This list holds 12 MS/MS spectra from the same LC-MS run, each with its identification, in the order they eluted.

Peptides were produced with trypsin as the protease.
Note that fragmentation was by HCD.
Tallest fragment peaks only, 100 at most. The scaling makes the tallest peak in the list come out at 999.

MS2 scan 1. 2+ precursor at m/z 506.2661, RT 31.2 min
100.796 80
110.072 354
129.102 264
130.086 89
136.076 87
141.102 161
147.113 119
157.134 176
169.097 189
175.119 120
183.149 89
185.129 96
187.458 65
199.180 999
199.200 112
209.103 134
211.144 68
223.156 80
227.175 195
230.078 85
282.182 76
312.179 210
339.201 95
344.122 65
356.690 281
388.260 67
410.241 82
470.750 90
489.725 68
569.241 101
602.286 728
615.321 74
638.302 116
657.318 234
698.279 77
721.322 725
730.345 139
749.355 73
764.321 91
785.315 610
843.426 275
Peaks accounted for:
ion	m/z
y1 +R	175.119
y5	602.286
y6 +Q	730.345
y7 +L	843.426
y8++ +P	470.750
b2 +AP	169.097
b3 +L	282.182
b4 +Q	410.241
a2	141.102
int PLQ	339.201
Proposed sequence: APLQPNSER (99%)

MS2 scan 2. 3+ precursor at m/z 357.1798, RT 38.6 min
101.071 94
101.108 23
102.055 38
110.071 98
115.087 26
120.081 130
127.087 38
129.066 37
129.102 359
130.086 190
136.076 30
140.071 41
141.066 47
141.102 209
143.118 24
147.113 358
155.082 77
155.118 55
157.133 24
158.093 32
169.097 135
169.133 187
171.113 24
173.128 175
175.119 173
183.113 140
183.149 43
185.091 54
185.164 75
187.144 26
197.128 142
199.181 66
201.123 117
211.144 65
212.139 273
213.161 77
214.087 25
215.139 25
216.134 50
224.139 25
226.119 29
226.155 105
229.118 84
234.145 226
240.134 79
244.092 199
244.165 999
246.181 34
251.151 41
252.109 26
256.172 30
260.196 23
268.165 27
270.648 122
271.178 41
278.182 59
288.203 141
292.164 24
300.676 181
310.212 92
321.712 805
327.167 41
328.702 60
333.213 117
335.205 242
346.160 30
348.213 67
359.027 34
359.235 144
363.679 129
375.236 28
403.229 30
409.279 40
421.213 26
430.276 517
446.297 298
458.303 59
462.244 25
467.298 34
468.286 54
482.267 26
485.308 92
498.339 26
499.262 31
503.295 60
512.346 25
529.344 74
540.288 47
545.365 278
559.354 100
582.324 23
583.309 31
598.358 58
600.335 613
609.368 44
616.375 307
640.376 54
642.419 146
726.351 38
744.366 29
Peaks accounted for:
ion	m/z
y1 +R	175.119
y2 +L	288.203
y3 +D	403.229
y4 +H	540.288
y4++	270.648
y6 +GE	726.351
y6++	363.679
y1-NH3	158.093
y2-NH3	271.178
a1	102.055
imm H	110.071
Proposed sequence: ETIGEHDLR (90%)

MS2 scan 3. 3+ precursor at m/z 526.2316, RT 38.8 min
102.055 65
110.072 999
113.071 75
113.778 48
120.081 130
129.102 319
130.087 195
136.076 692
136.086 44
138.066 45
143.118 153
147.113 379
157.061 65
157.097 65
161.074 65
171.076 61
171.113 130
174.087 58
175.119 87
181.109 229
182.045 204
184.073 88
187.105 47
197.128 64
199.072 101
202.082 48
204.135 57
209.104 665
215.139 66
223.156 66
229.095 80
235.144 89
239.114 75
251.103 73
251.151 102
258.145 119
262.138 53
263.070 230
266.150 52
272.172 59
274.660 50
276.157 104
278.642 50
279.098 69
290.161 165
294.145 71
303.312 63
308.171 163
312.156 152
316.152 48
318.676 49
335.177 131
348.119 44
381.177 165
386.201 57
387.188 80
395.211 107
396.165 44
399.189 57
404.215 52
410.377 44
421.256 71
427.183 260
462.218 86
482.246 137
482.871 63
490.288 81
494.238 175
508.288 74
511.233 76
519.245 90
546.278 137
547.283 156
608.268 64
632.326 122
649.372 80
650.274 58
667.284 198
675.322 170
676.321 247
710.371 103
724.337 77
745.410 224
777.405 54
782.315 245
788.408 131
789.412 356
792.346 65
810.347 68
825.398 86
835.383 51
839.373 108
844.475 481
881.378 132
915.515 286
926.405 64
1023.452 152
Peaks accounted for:
ion	m/z
y1 +K	147.113
y3 +GM	335.177
y4 +F	482.246
y6 +NQ	724.337
y7 +D	839.373
y8 +S	926.405
y9 +P	1023.452
b2 +NS	202.082
b8++	427.183
b12++	650.274
y1-H2O	129.102
y1-NH3	130.087
b2-H2O	184.073
a2	174.087
imm H	110.072
imm F	120.081
Proposed sequence: NSTHNPSDNQFGMK (99%)

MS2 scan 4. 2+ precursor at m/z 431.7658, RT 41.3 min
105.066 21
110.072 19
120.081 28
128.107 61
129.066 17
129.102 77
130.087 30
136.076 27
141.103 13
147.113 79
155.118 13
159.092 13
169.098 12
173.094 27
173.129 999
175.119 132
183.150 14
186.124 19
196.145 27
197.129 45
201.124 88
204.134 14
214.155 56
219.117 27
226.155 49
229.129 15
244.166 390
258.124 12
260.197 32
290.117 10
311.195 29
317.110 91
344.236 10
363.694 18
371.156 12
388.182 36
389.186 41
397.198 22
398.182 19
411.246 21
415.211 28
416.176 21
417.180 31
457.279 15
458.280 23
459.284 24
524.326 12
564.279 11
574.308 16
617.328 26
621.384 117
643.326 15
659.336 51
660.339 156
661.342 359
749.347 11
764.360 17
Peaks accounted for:
ion	m/z
y1 +R	175.119
y3 +VH	411.246
y4 +I	524.326
y5 +P	621.384
y5++	311.195
a2	214.155
imm H	110.072
Proposed sequence: QIPIVHR (90%)

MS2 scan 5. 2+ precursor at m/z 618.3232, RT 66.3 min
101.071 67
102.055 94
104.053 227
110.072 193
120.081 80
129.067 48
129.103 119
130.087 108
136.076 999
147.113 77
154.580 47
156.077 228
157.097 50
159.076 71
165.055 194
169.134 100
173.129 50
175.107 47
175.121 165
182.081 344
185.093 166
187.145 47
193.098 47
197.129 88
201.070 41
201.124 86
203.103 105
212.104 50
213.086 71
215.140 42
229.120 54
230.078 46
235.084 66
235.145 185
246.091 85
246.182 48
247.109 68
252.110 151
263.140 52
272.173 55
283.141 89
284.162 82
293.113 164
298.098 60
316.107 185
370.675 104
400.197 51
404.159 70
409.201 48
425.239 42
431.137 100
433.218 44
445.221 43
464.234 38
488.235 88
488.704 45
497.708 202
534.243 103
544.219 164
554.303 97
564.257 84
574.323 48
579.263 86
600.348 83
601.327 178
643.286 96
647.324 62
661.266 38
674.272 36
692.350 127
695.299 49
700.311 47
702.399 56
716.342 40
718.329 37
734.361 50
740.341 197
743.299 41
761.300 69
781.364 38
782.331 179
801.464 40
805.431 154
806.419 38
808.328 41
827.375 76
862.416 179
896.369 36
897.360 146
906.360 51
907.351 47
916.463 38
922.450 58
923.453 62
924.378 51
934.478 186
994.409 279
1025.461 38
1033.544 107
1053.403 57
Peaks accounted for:
ion	m/z
y1 +K	147.113
y4 +DTT	464.234
y5 +D	579.263
y6 +I	692.350
y7 +I	805.431
y8 +E	934.478
y9 +V	1033.544
b2 +TT	203.103
y1-H2O	129.103
y1-NH3	130.087
y8-H2O	916.463
b2-H2O	185.093
b3-H2O	284.162
a2	175.107
imm E	102.055
Proposed sequence: TTVEIIDDTTK (90%)

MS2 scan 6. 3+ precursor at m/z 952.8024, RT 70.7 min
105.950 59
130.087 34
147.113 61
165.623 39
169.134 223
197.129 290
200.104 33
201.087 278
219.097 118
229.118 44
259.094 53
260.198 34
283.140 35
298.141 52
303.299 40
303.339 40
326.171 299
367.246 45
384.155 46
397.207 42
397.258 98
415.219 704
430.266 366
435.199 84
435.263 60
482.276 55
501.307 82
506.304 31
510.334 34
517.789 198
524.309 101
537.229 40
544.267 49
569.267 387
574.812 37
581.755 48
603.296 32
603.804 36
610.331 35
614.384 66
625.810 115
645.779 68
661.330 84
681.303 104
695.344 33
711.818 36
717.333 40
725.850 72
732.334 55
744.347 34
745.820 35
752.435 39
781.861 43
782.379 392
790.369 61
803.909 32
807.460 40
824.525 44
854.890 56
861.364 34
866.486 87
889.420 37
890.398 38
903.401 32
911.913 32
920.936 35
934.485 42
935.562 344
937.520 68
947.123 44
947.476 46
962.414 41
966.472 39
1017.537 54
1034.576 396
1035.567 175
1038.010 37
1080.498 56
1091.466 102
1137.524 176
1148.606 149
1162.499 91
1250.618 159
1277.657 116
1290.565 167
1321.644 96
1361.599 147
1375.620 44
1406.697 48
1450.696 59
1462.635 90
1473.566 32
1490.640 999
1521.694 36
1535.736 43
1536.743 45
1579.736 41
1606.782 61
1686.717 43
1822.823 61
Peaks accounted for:
ion	m/z
y1 +K	147.113
y2 +L	260.198
y3 +H	397.258
y4 +L	510.334
y6 +NQ	752.435
y7 +N	866.486
y8 +A	937.520
y9 +P	1034.576
y9++	517.789
y10 +N	1148.606
y10++	574.812
y11 +E	1277.657
y12 +E	1406.697
y13 +E	1535.736
y14 +A	1606.782
y19++	1038.010
b3 +RPI	367.246
b4 +D	482.276
b5 +Q	610.331
b7 +GD	782.379
b9 +PS	966.472
b10 +N	1080.498
b11 +G	1137.524
b11++	569.267
b12 +L	1250.618
b12++	625.810
b13 +A	1321.644
b13++	661.330
b14 +E	1450.696
b14++	725.850
b15 +E	1579.736
b15++	790.369
b16++ +E	854.890
b17 +N	1822.823
b17++	911.913
y1-NH3	130.087
y9-NH3	1017.537
y12-NH3++	695.344
b14-NH3++	717.333
b15-NH3++	781.861
b17-NH3++	903.401
precursor-NH3+++	947.123
int NPA	283.140
int PID	326.171
y13 isotope	1536.743
Proposed sequence: RPIDQGDPSNGLAEEENPANNQLHLK (99%)

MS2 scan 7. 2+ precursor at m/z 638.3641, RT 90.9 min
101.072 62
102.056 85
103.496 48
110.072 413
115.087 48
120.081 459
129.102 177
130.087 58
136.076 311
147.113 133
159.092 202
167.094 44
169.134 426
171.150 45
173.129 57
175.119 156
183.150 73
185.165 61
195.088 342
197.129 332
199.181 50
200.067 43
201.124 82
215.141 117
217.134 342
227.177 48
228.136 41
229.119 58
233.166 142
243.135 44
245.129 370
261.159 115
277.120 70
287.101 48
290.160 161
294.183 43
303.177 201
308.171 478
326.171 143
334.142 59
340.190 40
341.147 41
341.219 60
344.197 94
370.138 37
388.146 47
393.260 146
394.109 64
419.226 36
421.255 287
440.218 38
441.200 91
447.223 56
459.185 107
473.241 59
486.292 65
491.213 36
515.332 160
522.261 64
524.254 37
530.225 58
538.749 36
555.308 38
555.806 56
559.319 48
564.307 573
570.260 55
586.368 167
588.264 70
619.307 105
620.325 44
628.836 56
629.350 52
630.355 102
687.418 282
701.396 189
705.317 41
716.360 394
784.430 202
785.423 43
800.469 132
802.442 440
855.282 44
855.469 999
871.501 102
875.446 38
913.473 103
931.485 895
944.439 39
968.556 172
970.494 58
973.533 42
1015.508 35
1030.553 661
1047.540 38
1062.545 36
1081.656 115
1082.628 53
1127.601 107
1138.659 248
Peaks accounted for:
ion	m/z
y1 +R	175.119
y3 +AG	303.177
y8	855.469
y9 +I	968.556
y11 +GL	1138.659
b2 +HG	195.088
b3 +L	308.171
b4 +I	421.255
b3-H2O	290.160
a2	167.094
a4	393.260
precursor-H2O++	629.350
int NLL	341.219
imm H	110.072
Proposed sequence: HGLIPNLLDAGR (99%)

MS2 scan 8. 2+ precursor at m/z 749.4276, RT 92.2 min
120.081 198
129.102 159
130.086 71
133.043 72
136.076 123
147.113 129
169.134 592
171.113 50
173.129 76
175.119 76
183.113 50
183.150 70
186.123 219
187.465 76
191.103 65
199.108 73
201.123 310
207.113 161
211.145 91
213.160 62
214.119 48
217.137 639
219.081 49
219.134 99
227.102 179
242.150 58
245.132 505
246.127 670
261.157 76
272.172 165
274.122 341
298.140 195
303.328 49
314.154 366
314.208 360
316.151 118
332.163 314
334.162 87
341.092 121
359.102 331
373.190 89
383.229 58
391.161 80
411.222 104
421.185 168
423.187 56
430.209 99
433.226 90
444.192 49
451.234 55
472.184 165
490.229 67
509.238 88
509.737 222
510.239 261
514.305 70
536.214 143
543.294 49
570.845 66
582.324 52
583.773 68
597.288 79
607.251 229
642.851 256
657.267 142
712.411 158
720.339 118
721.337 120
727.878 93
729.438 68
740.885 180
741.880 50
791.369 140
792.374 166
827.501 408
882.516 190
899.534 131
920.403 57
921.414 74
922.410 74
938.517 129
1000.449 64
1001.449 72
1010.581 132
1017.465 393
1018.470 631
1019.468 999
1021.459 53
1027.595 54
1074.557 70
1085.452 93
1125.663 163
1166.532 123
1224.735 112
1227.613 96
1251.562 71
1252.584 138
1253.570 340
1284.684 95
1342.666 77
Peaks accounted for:
ion	m/z
y1 +K	147.113
y8	827.501
y11 +GLQ	1125.663
y12 +V	1224.735
b2 +C(+57.02)I	274.122
b3 +V	373.190
b4 +G	430.209
b5 +L	543.294
y1-H2O	129.102
y1-NH3	130.086
a1	133.043
a2	246.127
Proposed sequence: C(+57.02)IVGLQPNGTIVVK (90%)

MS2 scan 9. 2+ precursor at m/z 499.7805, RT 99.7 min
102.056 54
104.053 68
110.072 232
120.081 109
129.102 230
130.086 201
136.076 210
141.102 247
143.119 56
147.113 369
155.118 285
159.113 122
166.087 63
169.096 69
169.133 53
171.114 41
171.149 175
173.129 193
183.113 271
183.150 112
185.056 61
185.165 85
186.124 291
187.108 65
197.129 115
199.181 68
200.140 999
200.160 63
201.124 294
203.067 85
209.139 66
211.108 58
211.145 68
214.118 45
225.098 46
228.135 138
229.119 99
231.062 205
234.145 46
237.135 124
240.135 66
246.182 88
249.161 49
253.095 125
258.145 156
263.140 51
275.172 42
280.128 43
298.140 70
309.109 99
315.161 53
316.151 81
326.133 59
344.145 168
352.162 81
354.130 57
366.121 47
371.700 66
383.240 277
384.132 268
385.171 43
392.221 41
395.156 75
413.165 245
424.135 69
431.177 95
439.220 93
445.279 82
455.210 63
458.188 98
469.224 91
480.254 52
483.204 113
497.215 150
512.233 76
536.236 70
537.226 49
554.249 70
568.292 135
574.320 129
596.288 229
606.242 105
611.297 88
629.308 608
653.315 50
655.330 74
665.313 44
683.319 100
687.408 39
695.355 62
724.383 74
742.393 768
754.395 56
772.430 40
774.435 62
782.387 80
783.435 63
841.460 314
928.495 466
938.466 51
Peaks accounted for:
ion	m/z
y1 +K	147.113
y2 +Q	275.172
y4 +GL	445.279
y5 +E	574.320
y6 +L	687.408
y7 +S	774.435
b6	611.297
b7 +L	724.383
y1-H2O	129.102
y1-NH3	130.086
y2-NH3	258.145
a2	197.129
imm E	102.056
Proposed sequence: (-17.03)-QISLEGLQK (90%)

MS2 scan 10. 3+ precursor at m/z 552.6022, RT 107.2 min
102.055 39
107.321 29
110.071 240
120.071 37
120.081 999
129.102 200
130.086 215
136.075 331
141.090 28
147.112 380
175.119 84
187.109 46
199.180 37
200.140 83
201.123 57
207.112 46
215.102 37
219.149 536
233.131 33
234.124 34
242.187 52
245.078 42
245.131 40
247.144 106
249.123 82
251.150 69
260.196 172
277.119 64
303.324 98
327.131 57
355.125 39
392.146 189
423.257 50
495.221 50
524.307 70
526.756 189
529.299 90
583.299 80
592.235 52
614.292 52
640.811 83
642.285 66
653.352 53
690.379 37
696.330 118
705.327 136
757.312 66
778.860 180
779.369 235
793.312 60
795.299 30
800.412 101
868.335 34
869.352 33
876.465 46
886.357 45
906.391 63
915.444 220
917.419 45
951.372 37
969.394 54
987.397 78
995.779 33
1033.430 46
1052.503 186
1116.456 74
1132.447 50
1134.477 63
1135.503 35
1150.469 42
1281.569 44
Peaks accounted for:
ion	m/z
y1 +K	147.112
y2 +L	260.196
y3 +Y	423.257
y4 +T	524.307
y5 +E	653.352
y6 +F	800.412
y7 +D	915.444
y8 +H	1052.503
y8++	526.756
y9++ +L	583.299
y10++ +D	640.811
y11++ +E	705.327
y12++ +F	778.860
b2 +VF	247.144
y1-H2O	129.102
y1-NH3	130.086
y2-H2O	242.187
y11-H2O++	696.330
a2	219.149
int ED	245.078
int FE-CO	249.123
int LH	251.150
int FE	277.119
int FED	392.146
int EDLH	495.221
imm E	102.055
imm H	110.071
imm F	120.081
imm Y	136.075
Proposed sequence: VFEDLHDFETYLK (99%)

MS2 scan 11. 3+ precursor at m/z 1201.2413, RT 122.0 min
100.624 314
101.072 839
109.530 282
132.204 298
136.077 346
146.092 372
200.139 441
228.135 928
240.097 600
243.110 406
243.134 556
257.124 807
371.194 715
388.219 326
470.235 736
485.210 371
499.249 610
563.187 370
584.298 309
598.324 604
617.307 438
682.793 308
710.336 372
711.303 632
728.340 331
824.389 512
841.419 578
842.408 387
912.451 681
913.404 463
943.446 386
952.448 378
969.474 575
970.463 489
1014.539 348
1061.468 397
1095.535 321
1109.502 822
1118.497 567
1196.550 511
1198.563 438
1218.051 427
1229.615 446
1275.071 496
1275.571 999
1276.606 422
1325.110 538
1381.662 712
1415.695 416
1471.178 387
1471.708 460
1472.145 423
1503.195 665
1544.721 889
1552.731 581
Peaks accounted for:
ion	m/z
y3 +YM(+15.99)R	485.210
y3++	243.110
y6 +QHY	913.404
y8 +PV	1109.502
y9 +S	1196.550
y20++	1218.051
y21++ +N	1275.071
b2 +LE	243.134
b3 +Q	371.194
b4 +Q	499.249
b5 +V	598.324
b7 +NE	841.419
y12-H2O	1552.731
b7-NH3	824.389
int QQVN	470.235
imm Q	101.072
imm Y	136.077
y21++ isotope	1275.571
Proposed sequence: LEQQVNELVNSINSEYGNLNFSPVQHYYM(+15.99)R (90%)

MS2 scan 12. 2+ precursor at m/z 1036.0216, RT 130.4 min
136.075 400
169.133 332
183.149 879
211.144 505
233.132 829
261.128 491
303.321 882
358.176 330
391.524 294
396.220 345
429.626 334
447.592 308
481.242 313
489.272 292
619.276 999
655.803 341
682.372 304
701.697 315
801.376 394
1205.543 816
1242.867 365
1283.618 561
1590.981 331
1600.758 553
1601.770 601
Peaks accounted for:
ion	m/z
y5	619.276
y10	1205.543
y14	1600.758
b2 +M(+15.99)L	261.128
b3 +P	358.176
a2	233.132
int PIAN	396.220
y14 isotope	1601.770
Proposed sequence: M(+15.99)LPLPIANPNDFLPEDMK (90%)